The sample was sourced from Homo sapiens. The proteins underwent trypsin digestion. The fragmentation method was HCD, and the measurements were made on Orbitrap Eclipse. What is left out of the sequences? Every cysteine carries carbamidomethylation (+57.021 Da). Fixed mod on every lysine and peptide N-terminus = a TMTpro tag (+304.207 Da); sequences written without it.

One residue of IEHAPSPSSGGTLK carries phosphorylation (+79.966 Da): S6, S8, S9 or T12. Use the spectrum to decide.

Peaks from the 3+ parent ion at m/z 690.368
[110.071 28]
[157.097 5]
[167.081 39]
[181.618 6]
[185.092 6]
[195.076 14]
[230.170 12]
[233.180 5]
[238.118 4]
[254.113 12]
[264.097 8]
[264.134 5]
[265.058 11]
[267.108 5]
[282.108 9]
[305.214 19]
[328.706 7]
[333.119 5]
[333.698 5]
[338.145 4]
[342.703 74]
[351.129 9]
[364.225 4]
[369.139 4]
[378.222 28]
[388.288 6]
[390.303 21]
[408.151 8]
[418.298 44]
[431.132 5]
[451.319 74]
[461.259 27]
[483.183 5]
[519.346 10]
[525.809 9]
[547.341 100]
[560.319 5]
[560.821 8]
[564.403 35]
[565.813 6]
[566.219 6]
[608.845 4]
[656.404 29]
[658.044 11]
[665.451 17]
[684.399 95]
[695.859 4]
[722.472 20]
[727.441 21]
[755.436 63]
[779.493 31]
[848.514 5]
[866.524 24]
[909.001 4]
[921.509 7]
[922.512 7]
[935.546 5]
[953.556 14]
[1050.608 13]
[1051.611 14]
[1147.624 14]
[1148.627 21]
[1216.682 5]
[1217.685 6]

Ion(s) y8++ at 525.809, y7 at 953.556 and y8 at 1050.608: match for S6, no match for S8. The fragment evidence, y6 at 866.524, y7 at 953.556 and y8 at 1050.608, agrees with S6 but not with S9. The assignment to S6 agrees with y4 at 722.472, y5 at 779.493 and y6 at 866.524, while the assignment to T12 does not. It sits on S6: IEHAPS(ph)PSSGGTLK.

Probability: 99%
Peak labels: 110.071 (immonium H), 157.097 (int PS-CO), 167.081 (int PS-H2O), 185.092 (int PS), 265.058 (int PS(ph)), 267.108 (int EH), 305.214 (tag ion), 333.698 (b3-H2O++), 338.145 (int EHA), 342.703 (b3++), 378.222 (b4++), 390.303 (a1), 418.298 (b1), 451.319 (y1), 461.259 (b6-H3PO4++), 519.346 (a2), 525.809 (y8++), 547.341 (b2), 560.319 (y9-H3PO4++), 564.403 (y2), 608.845 (y10-H3PO4++), 656.404 (a3), 665.451 (y3), 684.399 (b3), 722.472 (y4), 727.441 (a4), 755.436 (b4), 779.493 (y5), 848.514 (y6-H2O), 866.524 (y6), 921.509 (b6-H3PO4), 922.512 (b6-H3PO4 13C), 935.546 (y7-H2O), 953.556 (y7), 1050.608 (y8), 1051.611 (y8 13C), 1216.682 (y10-H3PO4), 1217.685 (y10-H3PO4 13C)